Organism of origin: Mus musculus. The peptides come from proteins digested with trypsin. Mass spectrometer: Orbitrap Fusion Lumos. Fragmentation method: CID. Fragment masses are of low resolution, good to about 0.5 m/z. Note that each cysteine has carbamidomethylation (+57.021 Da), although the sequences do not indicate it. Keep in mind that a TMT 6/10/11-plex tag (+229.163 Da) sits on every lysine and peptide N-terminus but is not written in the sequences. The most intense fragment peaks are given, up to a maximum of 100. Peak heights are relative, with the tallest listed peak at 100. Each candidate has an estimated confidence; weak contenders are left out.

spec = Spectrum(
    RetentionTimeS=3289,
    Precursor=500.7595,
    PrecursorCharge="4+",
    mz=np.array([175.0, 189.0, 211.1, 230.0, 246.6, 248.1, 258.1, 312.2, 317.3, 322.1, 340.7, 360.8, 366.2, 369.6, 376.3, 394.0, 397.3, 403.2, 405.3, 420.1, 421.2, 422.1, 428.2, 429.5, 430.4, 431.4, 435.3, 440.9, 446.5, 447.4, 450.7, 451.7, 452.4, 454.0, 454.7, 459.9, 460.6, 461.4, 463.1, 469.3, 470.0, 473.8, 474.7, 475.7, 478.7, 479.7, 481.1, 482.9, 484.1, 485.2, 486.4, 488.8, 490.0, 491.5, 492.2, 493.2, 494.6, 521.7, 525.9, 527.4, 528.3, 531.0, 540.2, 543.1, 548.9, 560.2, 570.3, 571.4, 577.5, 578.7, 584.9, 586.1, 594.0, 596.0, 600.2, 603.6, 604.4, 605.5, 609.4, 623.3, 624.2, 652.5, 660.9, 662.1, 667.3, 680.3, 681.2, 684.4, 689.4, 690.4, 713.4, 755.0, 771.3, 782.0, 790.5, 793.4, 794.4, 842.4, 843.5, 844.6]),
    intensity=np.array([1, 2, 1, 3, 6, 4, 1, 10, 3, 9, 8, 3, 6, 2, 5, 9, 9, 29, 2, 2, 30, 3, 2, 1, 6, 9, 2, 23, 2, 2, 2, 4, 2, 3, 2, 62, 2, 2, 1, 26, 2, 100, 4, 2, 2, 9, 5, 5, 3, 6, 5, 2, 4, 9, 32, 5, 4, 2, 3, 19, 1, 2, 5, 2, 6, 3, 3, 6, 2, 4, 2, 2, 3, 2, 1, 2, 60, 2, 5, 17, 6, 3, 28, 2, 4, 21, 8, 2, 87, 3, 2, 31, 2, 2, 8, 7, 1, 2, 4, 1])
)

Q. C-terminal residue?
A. Arginine, written R.

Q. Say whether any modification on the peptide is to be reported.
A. The answer is yes: oxidation on M14.

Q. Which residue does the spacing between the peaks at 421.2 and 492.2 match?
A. Between the peaks lies a gap of 71.0, matching alanine (A), for which the residue mass is 71.0.

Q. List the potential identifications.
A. LYHHNNAQLGMAVM(ox)R - high, 99%

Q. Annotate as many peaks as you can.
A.
322.1  y2
421.2  y3
492.2  y4
623.3  y5
312.2  y5++
680.3  y6
793.4  y7
397.3  y7++
540.2  b7++
604.4  b8++
660.9  b9++
440.9  b9+++
689.4  b10++
459.9  b10+++
755.0  b11++
790.5  b12++
527.4  b12+++
403.2  y3-H2O or b8+++
422.1  y3 isotope
493.2  y4 isotope
624.2  y5 isotope
681.2  y6 isotope
794.4  y7 isotope

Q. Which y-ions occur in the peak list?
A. y2, y3, y4, y5, y6 and y7.

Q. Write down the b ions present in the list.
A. b7, b8, b9, b10, b11 and b12.